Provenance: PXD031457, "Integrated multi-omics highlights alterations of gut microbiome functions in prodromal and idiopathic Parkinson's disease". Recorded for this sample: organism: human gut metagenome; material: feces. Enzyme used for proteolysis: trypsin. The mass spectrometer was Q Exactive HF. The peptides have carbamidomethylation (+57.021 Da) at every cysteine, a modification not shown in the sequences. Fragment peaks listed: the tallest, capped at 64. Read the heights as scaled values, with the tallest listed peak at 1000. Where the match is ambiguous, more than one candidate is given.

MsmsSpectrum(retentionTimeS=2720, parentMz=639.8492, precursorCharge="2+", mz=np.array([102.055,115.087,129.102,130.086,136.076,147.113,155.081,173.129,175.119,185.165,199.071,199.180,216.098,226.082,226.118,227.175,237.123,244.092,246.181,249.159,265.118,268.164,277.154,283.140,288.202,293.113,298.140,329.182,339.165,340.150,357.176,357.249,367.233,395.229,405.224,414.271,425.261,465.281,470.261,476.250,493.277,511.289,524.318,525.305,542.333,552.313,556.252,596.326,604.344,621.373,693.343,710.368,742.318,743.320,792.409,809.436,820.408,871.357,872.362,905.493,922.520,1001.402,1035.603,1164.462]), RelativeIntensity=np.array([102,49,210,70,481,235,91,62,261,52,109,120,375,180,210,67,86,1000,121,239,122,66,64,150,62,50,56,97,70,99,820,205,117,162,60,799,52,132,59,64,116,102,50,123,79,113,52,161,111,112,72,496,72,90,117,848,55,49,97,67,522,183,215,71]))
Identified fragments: imm. E (102.055), y1 (175.119), internal LI-CO (199.180), a2 (216.098), b2-H2O (226.082), internal LI (227.175), b2 (244.092), y2 (288.202), a3 (329.182), b3-H2O (339.165), b3-NH3 (340.150), b3 (357.176), y7++ (405.224), y3 (425.261), b4 (470.261), y5 (596.326), y6-NH3 (693.343), y6 (710.368), y7-NH3 (792.409), y7 (809.436), y8-NH3 (905.493), y8 (922.520), y9 (1035.603)
First choice: NELIVNGNHIR
Chance of being right: 99%
Not ruled out: nothing close
Modified residues: none; Error: -0.1 ppm; Bond coverage: 8 of 10; Order not shown by the fragments: N1-E2, G7-N8